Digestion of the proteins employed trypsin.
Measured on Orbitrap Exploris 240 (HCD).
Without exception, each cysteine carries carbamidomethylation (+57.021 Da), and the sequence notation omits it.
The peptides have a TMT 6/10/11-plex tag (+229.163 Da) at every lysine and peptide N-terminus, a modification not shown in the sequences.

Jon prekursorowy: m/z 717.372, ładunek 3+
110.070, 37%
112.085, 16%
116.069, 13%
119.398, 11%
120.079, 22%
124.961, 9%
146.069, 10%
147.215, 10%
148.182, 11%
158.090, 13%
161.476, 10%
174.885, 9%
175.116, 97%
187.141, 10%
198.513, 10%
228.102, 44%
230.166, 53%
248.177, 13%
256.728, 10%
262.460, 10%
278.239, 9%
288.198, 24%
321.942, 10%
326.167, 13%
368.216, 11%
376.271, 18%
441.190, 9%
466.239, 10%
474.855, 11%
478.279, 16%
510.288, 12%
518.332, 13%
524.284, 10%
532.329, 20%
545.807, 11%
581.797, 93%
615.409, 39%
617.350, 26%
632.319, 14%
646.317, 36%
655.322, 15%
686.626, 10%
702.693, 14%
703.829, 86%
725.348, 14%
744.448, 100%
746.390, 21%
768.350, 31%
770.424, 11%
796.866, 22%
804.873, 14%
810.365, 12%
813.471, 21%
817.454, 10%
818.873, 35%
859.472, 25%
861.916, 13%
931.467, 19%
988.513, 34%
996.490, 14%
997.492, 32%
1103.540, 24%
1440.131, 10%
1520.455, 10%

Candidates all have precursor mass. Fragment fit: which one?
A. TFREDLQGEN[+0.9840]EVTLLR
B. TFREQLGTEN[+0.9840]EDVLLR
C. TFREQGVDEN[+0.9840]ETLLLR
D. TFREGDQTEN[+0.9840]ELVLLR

C, peptide TFREQGVDEN[+0.9840]ETLLLR. How many b and y ions match? 4 for A, 4 for B, 14 for C and 4 for D.

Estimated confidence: firm
Annotation: R-NH3 immonium at 112.085 | F immonium at 120.079 | y1-NH3 at 158.090 | y1 at 175.116 | whole tag at 230.166 | y2 at 288.198 | b6-NH3 2+ at 466.239 | b2 at 478.279 | b7 2+ at 524.284 | b8 2+ at 581.797 | y5 at 615.409 | b3-NH3 at 617.350 | b9 2+ at 646.317 | b10 2+ at 703.829 | y6 at 744.448 | b4-NH3 at 746.390 | b11 2+ at 768.350 | b12-NH3 2+ at 810.365 | b12 2+ at 818.873 | y7 at 859.472 | b6-NH3 at 931.467 | y8 at 988.513 | y9 at 1103.540